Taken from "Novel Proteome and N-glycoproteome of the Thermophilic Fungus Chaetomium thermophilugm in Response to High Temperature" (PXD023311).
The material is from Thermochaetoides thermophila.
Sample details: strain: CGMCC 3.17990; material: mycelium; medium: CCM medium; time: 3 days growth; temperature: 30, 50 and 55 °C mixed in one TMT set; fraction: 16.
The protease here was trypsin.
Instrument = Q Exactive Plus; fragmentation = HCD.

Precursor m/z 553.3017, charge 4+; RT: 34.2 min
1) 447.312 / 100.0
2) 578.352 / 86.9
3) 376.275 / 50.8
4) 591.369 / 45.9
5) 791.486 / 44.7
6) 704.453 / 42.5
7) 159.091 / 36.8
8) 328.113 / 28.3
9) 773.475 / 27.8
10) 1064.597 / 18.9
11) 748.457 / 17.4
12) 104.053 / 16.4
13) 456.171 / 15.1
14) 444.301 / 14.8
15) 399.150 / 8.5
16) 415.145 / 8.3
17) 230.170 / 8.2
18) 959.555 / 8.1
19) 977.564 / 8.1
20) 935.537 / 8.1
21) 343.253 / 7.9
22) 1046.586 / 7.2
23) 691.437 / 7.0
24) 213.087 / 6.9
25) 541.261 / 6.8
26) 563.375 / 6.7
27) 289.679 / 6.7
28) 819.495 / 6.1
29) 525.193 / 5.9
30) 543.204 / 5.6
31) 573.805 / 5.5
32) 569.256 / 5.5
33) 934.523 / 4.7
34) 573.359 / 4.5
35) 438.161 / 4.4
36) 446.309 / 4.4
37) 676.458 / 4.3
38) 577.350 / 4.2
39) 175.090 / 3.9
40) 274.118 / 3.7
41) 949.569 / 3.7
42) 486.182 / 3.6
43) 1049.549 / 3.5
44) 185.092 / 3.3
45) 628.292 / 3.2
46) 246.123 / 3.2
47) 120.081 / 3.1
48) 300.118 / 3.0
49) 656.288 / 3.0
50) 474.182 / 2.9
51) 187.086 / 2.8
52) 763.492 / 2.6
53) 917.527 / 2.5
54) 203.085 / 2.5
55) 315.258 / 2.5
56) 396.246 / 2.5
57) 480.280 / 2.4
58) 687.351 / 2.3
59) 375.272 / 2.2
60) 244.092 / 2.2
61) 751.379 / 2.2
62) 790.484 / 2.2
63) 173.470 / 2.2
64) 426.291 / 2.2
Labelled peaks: 376.28 = y(1) | 447.31 = y(2) | 578.35 = y(3) | 289.68 = y(3)²⁺ | 691.44 = y(4) | 748.46 = y(5) | 819.50 = y(6) | 934.52 = y(7) | 1049.55 = y(8) | 573.81 = y(9)²⁺ | 343.25 = b(1) | 444.30 = b(2) | 591.37 = b(3) | 704.45 = b(4) | 791.49 = b(5) | 977.56 = b(6) | 1064.60 = b(7) | 426.29 = b(2)-H2O | 573.36 = b(3)-H2O | 773.48 = b(5)-H2O | 959.56 = b(6)-H2O | 1046.59 = b(7)-H2O | 315.26 = a(1) | 563.38 = a(3) | 676.46 = a(4) | 763.49 = a(5) | 949.57 = a(6) | 175.09 = int(MA-CO) | 185.09 = int(SP) | 203.09 = int(MA) | 213.09 = int(PD) | 244.09 = int(DAG) | 246.12 = int(SW-CO) | 274.12 = int(SW) | 300.12 = int(SPD) | 328.11 = int(PDD) | 399.15 = int(PDDA) | 415.15 = int(SPDD) | 456.17 = int(PDDAG) | 569.26 = int(PDDAGI) | 104.05 = immonium M | 120.08 = immonium F | 159.09 = immonium W | 230.17 = whole tag
Sequence: (tmt)-ITFLSWSPDDAGIMAK(tmt)
Probability: 0.99
Lower-ranked matches: none
Modifications: a TMT 6/10/11-plex tag on the N-terminus and a TMT 6/10/11-plex tag on K16; Chemical formula: C96[13C]8H162N20[15N]2O28S; Explained intensity: 91%; Cleavages seen: 15 of 15; From protein: Cofilin (CTHT_0006070, G0RYB2); Protein positions: 95-110; Protein's organism: Chaetomium thermophilum; Order taken from the database: none